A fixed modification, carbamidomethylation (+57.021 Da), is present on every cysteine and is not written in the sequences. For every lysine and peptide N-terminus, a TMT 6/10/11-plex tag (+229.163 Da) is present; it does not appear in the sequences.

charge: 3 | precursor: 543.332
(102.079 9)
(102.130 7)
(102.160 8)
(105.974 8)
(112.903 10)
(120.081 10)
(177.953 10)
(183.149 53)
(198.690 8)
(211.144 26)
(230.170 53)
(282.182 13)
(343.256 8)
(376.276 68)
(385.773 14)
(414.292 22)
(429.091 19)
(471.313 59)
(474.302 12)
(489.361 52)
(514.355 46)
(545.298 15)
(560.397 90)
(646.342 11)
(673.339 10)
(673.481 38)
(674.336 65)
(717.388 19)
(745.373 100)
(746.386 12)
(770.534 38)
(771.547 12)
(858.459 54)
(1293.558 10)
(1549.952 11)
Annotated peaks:
internal IP-CO: 183.149
internal IP: 211.144
whole tag: 230.170
internal AIP: 282.182
y1: 376.276
y5²⁺: 385.773
y2: 489.361
b2: 545.298
y3: 560.397
a3: 646.342
y4: 673.481
b3: 674.336
b4: 745.373
y5: 770.534
b5: 858.459
Candidate peptides:
* WEEAIPLALK 99%
Mods: only the fixed ones
Elemental formula: C72[13C]8H128N14[15N]2O19
Monoisotopic mass: 1626.9751 Da
Bond coverage: 8 of 9
From protein: Leukotriene A-4 hydrolase (Lta4h, P30349)
Location: 548-557
Organism: Rattus norvegicus
Neutral mass: 1626.974 Da
Order taken from the database: W1-E2

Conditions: Organism of origin: Rattus norvegicus. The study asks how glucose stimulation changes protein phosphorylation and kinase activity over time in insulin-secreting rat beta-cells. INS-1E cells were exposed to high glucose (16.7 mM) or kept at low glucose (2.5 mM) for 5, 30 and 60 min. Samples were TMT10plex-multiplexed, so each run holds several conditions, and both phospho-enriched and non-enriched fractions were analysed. Sample details: strain: INS-1E; material: cell lysate; medium: Krebs-Ringer bicarbonate HEPES buffer; multiplexed conditions: high glucose 16.7 mM and low glucose 2.5 mM at 5, 30 and 60 min. Enzyme: trypsin. Acquisition instrument: LTQ Orbitrap Elite.